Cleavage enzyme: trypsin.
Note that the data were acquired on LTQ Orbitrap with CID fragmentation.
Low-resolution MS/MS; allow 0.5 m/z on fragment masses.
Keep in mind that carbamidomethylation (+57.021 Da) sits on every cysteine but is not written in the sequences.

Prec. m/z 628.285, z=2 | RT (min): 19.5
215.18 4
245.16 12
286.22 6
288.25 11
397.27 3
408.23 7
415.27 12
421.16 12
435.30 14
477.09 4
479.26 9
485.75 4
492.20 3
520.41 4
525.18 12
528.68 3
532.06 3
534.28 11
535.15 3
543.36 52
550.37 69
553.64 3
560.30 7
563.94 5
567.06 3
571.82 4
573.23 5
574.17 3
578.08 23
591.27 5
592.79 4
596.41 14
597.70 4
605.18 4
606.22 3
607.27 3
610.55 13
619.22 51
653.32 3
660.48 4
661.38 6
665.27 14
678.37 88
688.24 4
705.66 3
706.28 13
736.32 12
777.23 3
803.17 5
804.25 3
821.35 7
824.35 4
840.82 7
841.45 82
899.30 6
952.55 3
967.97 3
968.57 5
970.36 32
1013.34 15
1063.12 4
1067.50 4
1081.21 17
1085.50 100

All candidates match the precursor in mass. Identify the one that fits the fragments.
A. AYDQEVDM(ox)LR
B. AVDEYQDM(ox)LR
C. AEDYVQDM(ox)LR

Candidate B, AVDEYQDM(ox)LR.

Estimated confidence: 0.99
Peak assignments: 286.22 b(3); 288.25 y(2); 397.27 b(4)-H2O; 415.27 b(4); 421.16 y(6)^2+; 435.30 y(3); 485.75 y(7)^2+; 534.28 y(8)-H2O^2+; 543.36 y(8)^2+; 550.37 y(4); 560.30 b(5)-H2O; 592.79 y(9)^2+; 619.22 prec-H2O^2+; 661.38 y(5)-NH3; 678.37 y(5); 688.24 b(6)-H2O; 706.28 b(6); 821.35 b(7); 824.35 y(6)-NH3; 841.45 y(6); 952.55 y(7)-H2O; 970.36 y(7); 1067.50 y(8)-H2O; 1085.50 y(8)